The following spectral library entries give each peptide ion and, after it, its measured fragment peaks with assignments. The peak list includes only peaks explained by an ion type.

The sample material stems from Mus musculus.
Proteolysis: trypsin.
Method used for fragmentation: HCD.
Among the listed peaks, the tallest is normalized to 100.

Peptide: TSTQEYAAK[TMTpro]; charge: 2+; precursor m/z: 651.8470
136.076   9.9 immonium Y
143.081   4.5 internal-AA
161.092   4.7 a2
171.076   7.4 b2-H2O
189.087   12.2 b2
212.103   10.9 internal-TQ-H2O
230.113   32.5 internal-TQ
240.098   2.5 internal-QE-H2O
258.108   11.6 internal-QE
265.118   3.0 internal-EY-CO
272.124   6.5 b3-H2O
293.113   2.7 internal-EY
299.135   2.7 internal-STQ-H2O
305.215   2.7 cleaved tag
317.145   2.4 internal-STQ
341.145   5.2 internal-TQE-H2O
359.156   13.6 internal-TQE
400.183   4.3 b4-H2O
401.166   2.9 b4-NH3
403.160   1.9 internal-QEY-H2O
418.193   5.6 b4
421.170   5.6 internal-QEY
446.187   3.6 internal-STQE
451.320   64.4 y1
492.207   2.0 internal-QEYA
498.276   6.9 y6-H2O^2
522.357   98.3 y2
529.225   6.6 b5-H2O
530.208   2.1 b5-NH3
547.236   13.8 b5
548.804   1.5 y7-H2O^2
575.386   1.6 y3-H2O
593.394   100.0 y3
692.287   3.5 b6-H2O
738.448   2.4 y4-H2O
756.457   98.7 y4
763.326   3.3 b7-H2O
781.333   1.6 b7
867.490   9.5 y5-H2O
885.500   40.4 y5
996.527   5.2 y6-NH3
1013.549   2.2 y6
1114.605   2.0 y7
Certainty: 99%

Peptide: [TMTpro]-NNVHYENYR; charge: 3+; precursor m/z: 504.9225
136.076   15.9 immonium Y
158.092   9.4 y1-NH3
175.119   23.6 y1
237.135   2.1 internal-VH
273.135   5.6 internal-HY-CO
293.113   3.0 internal-YE
301.129   6.2 internal-HY
305.214   4.7 cleaved tag
321.156   2.9 y2-NH3
338.182   3.7 y2
385.217   20.1 b4^2
407.155   1.8 internal-YEN
419.257   20.1 b1
435.199   3.4 y3-NH3
441.199   24.4 y6^2
452.225   10.1 y3
466.750   2.6 b5^2
499.251   5.6 precursor-NH3^3
516.275   1.8 b2-NH3
531.270   2.9 b6^2
533.300   90.0 b2
563.257   2.4 y4-H2O
581.267   32.4 y4
588.292   3.2 b7^2
588.793   3.9 b7^2 iso1
604.373   21.6 a3
615.343   1.9 b3-NH3
632.369   65.2 b3
727.304   4.3 y5-NH3
744.330   100.0 y5
769.428   3.3 b4
864.365   3.7 y6-NH3
881.389   61.9 y6
980.457   4.8 y7
1094.501   3.2 y8
Certainty: 99%

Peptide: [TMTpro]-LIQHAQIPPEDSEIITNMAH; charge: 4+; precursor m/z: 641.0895
156.077   71.0 y1
185.056   3.3 internal-DS-H2O
187.144   2.4 internal-IT-CO
189.087   2.4 internal-SE-CO
195.113   5.9 internal-PP
197.129   3.4 internal-IT-H2O
199.071   10.1 internal-SE-H2O
199.181   9.2 internal-II-CO
203.066   2.9 internal-DS
209.103   5.8 y2-H2O
215.139   5.8 internal-IT
216.098   9.7 internal-TN
217.082   8.4 internal-SE
227.103   6.0 internal-PE
227.114   27.6 y2
227.176   3.7 internal-II
246.091   3.8 internal-NM
311.172   2.6 internal-ITN-H2O
314.098   4.2 internal-EDS-H2O
317.128   2.9 internal-NMA
324.156   13.0 internal-PPE
329.182   4.8 internal-ITN
332.109   3.0 internal-EDS
342.130   9.6 internal-PED
347.139   9.0 internal-TNM
358.155   9.1 y3
398.754   10.0 b4^2
418.176   6.8 internal-TNMA
418.299   6.4 b1
434.273   15.7 b5^2
439.183   37.4 internal-PPED
460.222   2.5 internal-ITNM
472.198   17.1 y4
498.302   66.0 b6^2
526.215   13.4 internal-PPEDS
531.383   6.6 b2
545.838   4.1 b7-H2O^2
554.844   79.9 b7^2
555.235   3.3 y5-H2O
573.245   59.2 y5
603.370   8.6 b8^2
655.257   41.8 internal-PPEDSE
659.442   18.6 b3
668.319   6.0 y6-H2O
686.329   53.0 y6
716.418   10.6 b10^2
773.932   18.6 b11^2
796.500   10.2 b4
799.413   19.4 y7
808.442   14.7 b12-H2O^2
817.448   10.8 b12^2
867.537   11.6 b5
872.964   12.0 b13-H2O^2
881.969   42.8 b13^2
928.457   2.8 y8
938.511   6.3 b14^2
967.602   2.9 a6
995.596   35.8 b6
1080.685   9.3 a7
1108.680   100.0 b7
Certainty: 99%

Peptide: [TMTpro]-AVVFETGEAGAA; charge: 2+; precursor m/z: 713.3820
120.081   28.1 immonium F
141.066   4.8 internal-TG-H2O
159.076   11.2 internal-TG
161.092   10.4 y2
173.092   1.2 internal-EA-CO
183.076   3.1 internal-EA-H2O
187.071   21.3 internal-GE
200.103   7.9 y3-H2O
201.087   4.1 internal-EA
218.113   3.5 y3
240.097   1.2 internal-GEA-H2O
258.108   9.9 internal-GEA
270.108   4.8 internal-ETG-H2O
277.118   13.0 internal-FE
288.119   20.0 internal-ETG
289.150   4.2 y4
315.129   4.6 internal-GEAG
329.146   1.5 internal-EAGA
359.156   4.9 internal-TGEA
360.155   9.3 internal-FET-H2O
376.185   1.3 internal-VFE
376.252   10.8 b1
378.165   2.2 internal-FET
417.160   2.4 internal-ETGE
447.324   1.9 a2
475.322   28.1 b2
546.396   2.7 a3
574.390   100.0 b3
693.464   4.4 a4
704.373   1.4 precursor-H2O^2
721.458   62.8 b4
822.507   5.1 a5
850.501   86.0 b5
923.549   1.9 a6
933.538   10.1 b6-H2O
951.547   29.3 b6
990.559   8.4 b7-H2O
1008.569   17.0 b7
1109.617   3.6 a8
1119.601   3.1 b8-H2O
1137.611   17.7 b8
1208.657   4.5 b9
1265.671   1.3 b10
Certainty: 99%